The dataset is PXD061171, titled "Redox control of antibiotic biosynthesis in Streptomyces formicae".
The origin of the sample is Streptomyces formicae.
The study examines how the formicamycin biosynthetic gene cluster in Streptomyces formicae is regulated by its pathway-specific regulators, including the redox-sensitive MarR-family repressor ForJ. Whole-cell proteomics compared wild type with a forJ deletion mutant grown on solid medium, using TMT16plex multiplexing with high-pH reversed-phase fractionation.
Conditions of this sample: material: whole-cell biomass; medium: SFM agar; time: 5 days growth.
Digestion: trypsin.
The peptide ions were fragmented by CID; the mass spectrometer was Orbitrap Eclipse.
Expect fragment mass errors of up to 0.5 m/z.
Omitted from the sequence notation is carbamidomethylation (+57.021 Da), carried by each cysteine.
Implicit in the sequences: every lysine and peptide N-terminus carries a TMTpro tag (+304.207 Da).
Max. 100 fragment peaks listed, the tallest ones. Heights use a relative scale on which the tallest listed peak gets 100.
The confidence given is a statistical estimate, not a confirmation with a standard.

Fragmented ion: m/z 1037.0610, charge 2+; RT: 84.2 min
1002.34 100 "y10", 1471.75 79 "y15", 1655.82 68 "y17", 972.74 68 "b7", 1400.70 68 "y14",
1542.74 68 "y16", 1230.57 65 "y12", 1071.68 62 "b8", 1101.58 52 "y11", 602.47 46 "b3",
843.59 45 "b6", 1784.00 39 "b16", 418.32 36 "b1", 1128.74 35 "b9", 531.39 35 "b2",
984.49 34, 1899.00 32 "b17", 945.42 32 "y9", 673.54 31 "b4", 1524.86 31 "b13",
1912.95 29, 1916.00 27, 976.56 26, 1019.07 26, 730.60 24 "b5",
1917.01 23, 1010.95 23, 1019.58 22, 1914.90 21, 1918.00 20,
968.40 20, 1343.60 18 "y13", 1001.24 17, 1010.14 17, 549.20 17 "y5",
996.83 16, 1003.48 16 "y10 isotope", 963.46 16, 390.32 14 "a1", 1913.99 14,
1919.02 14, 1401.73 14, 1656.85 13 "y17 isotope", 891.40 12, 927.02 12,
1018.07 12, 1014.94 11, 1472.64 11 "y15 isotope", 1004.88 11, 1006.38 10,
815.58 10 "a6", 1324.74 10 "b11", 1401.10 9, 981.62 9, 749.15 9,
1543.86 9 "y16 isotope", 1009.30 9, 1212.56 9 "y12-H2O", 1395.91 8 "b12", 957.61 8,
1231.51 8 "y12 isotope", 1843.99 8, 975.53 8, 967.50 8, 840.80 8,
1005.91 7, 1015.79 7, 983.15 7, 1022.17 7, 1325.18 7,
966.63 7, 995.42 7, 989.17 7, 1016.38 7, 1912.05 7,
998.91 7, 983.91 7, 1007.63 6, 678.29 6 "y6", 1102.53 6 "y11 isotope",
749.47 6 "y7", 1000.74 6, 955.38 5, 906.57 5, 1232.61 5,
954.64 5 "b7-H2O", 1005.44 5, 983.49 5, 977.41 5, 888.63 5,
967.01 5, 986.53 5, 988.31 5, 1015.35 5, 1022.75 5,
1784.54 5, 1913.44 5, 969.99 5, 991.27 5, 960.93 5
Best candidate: LLAAGIEVGPVAESGDDR
Probability: 99%
Theoretical neutral mass: 2072.1074 Da
Share of listed intensity explained: 63%
Backbone bonds with an ion: 14 of 17
From protein: DNA primase/polymerase bifunctional N-terminal domain-containing protein (KY5_2278c, A0A291Q703)
Protein positions: 125-142
Measured neutral mass: 2072.107 Da
Order not fixed by the main ion series: P10-V11, S14-D16